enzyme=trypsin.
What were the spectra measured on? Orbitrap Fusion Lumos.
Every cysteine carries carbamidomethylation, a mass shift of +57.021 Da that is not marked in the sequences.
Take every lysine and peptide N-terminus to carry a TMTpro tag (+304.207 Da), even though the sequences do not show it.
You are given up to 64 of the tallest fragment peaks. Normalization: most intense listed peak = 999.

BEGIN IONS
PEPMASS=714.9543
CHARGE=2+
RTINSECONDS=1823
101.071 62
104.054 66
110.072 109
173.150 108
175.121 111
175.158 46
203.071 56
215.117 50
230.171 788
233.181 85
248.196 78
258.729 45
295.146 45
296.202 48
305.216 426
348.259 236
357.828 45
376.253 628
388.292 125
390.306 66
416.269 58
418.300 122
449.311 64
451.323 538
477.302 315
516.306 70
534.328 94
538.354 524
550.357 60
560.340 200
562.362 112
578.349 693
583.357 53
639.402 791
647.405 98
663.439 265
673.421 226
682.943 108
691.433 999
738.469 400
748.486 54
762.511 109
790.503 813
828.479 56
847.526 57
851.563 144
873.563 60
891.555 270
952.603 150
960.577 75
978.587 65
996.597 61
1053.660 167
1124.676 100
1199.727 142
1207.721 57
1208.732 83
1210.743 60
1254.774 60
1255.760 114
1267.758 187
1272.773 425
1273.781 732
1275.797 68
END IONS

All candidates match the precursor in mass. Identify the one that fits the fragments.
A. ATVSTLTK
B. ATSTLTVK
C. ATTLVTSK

ATTLVTSK, candidate C. The b and y ion matches total 6 for A, 6 for B and 14 for C.

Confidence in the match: confident
Fragment matches: 305.22: cleaved tag, 348.26: a1, 376.25: b1, 449.31: a2, 451.32: y1, 477.30: b2, 538.35: y2, 550.36: a3, 560.34: b3-H2O, 578.35: b3, 639.40: y3, 663.44: a4, 673.42: b4-H2O, 691.43: b4, 738.47: y4, 762.51: a5, 790.50: b5, 851.56: y5, 891.56: b6, 952.60: y6, 960.58: b7-H2O, 978.59: b7, 1053.66: y7